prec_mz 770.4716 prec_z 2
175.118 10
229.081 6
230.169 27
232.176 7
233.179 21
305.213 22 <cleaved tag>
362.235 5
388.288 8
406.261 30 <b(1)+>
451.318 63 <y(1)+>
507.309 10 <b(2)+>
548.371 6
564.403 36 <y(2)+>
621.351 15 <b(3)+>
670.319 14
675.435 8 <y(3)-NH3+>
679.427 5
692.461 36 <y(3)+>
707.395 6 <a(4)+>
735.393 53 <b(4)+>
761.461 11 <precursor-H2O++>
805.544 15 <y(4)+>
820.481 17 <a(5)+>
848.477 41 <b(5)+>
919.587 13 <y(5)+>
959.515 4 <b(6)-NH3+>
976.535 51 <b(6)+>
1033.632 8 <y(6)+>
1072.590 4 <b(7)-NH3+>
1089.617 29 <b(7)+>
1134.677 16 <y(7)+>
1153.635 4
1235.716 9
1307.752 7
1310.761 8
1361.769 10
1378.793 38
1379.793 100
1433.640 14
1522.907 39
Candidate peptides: {"[TMTpro]-TTNNIQLK[TMTpro]": "firm"}
Mods: a TMTpro tag on the N-terminus and a TMTpro tag on K8
Elemental formula: C55[13C]14H120N14[15N]4O20
Theoretical neutral mass: 1538.9277 Da
Error: +0.6 ppm
Bonds covered: 7 of 7
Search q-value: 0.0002
Taxon: Mus musculus
Residues the ladder does not order: none

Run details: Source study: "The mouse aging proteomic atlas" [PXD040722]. The sample comes from Mus musculus. Recorded for this sample: strain: C57BL/6J; genotype: wild type; mixed in run: ages 6, 15, 24 and 30 months. Enzymatic digestion was performed using trypsin. The peptides were measured on Orbitrap Fusion Lumos.